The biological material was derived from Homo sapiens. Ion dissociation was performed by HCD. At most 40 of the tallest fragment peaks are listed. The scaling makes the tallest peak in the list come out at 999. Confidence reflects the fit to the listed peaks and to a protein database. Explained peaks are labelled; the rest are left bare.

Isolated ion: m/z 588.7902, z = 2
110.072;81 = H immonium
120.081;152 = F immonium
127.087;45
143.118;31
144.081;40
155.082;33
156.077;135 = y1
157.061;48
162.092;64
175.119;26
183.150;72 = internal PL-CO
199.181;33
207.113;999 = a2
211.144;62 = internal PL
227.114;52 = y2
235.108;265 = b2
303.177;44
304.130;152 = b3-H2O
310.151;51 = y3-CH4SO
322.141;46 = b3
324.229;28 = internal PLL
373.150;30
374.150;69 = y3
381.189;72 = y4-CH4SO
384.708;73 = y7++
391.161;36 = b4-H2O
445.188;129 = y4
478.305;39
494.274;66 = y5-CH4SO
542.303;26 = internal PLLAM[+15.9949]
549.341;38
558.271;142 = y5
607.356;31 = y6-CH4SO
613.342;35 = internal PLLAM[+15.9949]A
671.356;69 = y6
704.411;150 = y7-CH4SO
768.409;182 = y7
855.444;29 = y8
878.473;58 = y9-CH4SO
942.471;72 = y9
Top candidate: SFSSPLLAM[+15.9949]AH
ID confidence: secure, 99%
Modified residues: oxidation on M9
Calculated monoisotopic mass: 1175.5645 Da
Precursor mass error: +1.1 ppm
Intensity explained: 88%
Protein match: KICSTOR complex protein kaptin (KPTN, Q9Y664)
Position in protein: 361-371